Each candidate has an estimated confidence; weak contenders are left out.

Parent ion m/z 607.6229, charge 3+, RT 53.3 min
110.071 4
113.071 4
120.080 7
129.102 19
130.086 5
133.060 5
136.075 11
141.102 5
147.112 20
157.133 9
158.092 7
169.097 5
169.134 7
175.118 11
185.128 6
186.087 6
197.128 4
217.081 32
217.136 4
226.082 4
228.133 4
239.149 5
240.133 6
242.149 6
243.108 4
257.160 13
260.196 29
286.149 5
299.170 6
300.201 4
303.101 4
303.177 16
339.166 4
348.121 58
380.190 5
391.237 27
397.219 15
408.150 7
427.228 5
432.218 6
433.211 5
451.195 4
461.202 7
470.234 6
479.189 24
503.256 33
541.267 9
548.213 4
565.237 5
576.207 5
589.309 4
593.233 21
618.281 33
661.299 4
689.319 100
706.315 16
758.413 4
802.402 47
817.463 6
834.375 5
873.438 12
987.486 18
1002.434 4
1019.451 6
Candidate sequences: {"KQC(+47.98)ANLQNAIADAEQR": "90%"}
Mods: trioxidation on C3
Chemical formula: C71H121N25O29S
Precursor error: -0.8 ppm
Share of listed intensity explained: 59%
Bond coverage: 14 of 15
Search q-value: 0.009
From protein: Keratin, type II cytoskeletal 5 (KRT5, P13647)
Protein positions: 405-420
Organism: Homo sapiens
Neutral mass: 1819.847 Da
Order taken from the database: K1-Q2
Fragment ions:
120.080 b2-18^2
157.133 int(AI-28)
158.092 y1-17
175.118 y1
185.128 int(AI)
186.087 int(AN)
228.133 int(NL)
239.149 b2-18
240.133 b2-17
242.149 int(LQ)
243.108 int(QN)
257.160 b2
286.149 y2-17
299.170 int(ANL)
303.177 y2
408.150 b3
427.228 int(ANLQ)
432.218 y3
451.195 a4
470.234 int(NLQN)
479.189 b4
503.256 y4
565.237 a5
576.207 b5-17
593.233 b5
618.281 y5
689.319 y6
706.315 b6
802.402 y7
834.375 b7
873.438 y8
987.486 y9
1002.434 b9-17
1019.451 b9

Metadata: Taxon: Homo sapiens. Proteolysis was carried out with trypsin. These are HCD spectra acquired on Orbitrap Exploris 480.